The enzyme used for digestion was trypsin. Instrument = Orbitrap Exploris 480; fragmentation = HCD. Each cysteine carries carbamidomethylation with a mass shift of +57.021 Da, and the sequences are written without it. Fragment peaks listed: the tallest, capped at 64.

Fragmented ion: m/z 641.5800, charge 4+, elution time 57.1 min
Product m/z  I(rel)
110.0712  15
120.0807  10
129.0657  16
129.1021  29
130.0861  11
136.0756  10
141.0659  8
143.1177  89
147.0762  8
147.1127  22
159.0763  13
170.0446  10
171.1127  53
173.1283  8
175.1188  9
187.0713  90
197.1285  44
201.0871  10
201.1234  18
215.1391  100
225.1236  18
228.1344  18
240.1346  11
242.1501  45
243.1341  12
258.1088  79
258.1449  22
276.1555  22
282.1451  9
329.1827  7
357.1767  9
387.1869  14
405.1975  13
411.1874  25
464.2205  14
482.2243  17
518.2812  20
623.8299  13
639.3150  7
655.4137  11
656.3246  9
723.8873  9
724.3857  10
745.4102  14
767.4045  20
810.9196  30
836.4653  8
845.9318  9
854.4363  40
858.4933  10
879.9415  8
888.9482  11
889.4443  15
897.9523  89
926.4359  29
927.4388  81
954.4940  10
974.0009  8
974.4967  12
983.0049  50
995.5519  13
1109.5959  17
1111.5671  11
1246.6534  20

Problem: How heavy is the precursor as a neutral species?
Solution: 2562.291 Da, calculated as (m/z − 1.00728) × 4.

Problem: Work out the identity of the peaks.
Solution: 110.07: imm(H), 129.10: y1-H2O, 130.09: y1-NH3, 143.12: int(IG-CO), 147.11: y1, 159.08: int(GE-CO), 171.11: int(IG), 173.13: int(LS-CO), 187.07: int(GE), 201.09: int(EA), 201.12: int(LS), 215.14: a2, 225.12: b2-H2O, 228.13: int(LN), 243.13: b2, 258.11: int(GEA), 258.14: y2-H2O, 276.16: y2, 282.15: b3-H2O, 357.18: int(GEAV), 387.19: y3-H2O, 405.20: y3, 411.19: b4-H2O, 482.22: b5-H2O, 518.28: y4, 623.83: y10²⁺, 656.32: b7, 723.89: y12²⁺, 724.39: y12²⁺ isotope, 745.41: y6, 767.40: y13²⁺, 810.92: y14²⁺, 854.44: y15²⁺, 858.49: y7, 888.95: y16-H2O²⁺, 889.44: y16-NH3²⁺, 897.95: y16²⁺, 954.49: y17²⁺, 974.00: y18-H2O²⁺, 974.50: y18-NH3²⁺, 983.00: y18²⁺, 995.55: y8, 1109.60: y9, 1246.65: y10

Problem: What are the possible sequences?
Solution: EIGEAVGLSSSSTVHNHLNILEEK
Estimated confidence: 99%
Other candidates: none in contention

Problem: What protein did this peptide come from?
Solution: LexA repressor (lexA, A0A857DJ77), residues 31 to 54.

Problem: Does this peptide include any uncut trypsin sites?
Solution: Missed cleavages: none.

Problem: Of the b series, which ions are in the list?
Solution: b2 and b7.

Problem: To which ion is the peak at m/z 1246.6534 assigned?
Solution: The peak at m/z 1246.6534 is assigned to y10, which represents the last 10 residues (HNHLNILEEK), charge 1+.